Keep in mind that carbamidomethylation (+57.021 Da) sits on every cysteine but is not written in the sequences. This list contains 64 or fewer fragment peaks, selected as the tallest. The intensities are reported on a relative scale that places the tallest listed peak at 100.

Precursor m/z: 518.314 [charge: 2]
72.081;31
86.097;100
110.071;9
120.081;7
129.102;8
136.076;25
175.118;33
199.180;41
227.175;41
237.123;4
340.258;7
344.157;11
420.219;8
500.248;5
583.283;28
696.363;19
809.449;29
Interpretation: ILLLYGSTR (prob. 99%)
Mods: none | Chemical formula: C48H82N12O13 | Monoisotopic mass: 1034.6124 Da | Explained intensity: 82% | Cleavages seen: 5 of 8 | Measured neutral mass: 1034.613 Da | Order not shown by the fragments: G6-T8
Fragment matches: 86.097 is imm. L/I | 136.076 is imm. Y | 175.118 is y1 | 199.180 is a2 | 227.175 is b2 | 340.258 is b3 | 420.219 is y4 | 583.283 is y5 | 696.363 is y6 | 809.449 is y7

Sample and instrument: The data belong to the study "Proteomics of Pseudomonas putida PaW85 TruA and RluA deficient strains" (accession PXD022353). The specimen is from Pseudomonas putida KT2440. Cleavage enzyme: trypsin. Mass spectrometer used: LTQ Orbitrap XL.